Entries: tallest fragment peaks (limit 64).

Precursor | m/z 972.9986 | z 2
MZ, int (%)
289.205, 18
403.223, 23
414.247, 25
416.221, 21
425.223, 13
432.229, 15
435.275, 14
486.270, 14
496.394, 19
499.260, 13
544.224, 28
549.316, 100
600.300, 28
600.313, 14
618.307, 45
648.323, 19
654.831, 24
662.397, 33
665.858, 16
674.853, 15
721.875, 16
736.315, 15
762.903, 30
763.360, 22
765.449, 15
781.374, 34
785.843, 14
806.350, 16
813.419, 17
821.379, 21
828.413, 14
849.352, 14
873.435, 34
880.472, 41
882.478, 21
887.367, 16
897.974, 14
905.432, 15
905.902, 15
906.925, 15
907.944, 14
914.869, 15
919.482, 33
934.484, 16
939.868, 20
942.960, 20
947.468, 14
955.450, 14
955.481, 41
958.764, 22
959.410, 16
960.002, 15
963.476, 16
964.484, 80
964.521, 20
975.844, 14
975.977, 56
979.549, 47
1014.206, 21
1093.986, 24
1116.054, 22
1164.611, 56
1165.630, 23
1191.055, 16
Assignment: LSTTTNYGQVW(diox)IGGFIR [0.90]
Molecular formula: C88H133N23O27
Theoretical neutral mass: 1943.9741 Da
Intensity explained: 37%
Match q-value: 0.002
Source protein: PRG3 protein (PRG3, A4IFU0)
Order not fixed by the main ion series: L1-T4, T5-N6, G8-Q9, F15-R17
Fragment ions: 403.223 -> b4; 435.275 -> y3; 549.316 -> y5; 600.300 -> b6-H2O; 618.307 -> b6; 662.397 -> y6; 763.360 -> b7-H2O; 781.374 -> b7; 813.419 -> y14-H2O++; 821.379 -> b8-NH3; 880.472 -> y7; 907.944 -> y16-NH3++; 964.484 -> p-NH3++; 979.549 -> y8; 1164.611 -> y10

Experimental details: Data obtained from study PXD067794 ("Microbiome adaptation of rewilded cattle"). The sample originates from Bos taurus. The study examines the gut microbiome of a herd of rewilded cattle foraging on forest plants, grasses and seaweeds, using metagenomics, metaproteomics and plant DNA sequencing. Faecal samples from one collection period were analysed by metaproteomics to see which forages are digested and how microbial functions look. Experimental condition: material: feces; setting: rewilded free-ranging herd, forest and coastal foraging; extract: microbial cell protein, in-gel tryptic digest. Peptides were produced with trypsin as the protease. The data come from timsTOF Pro.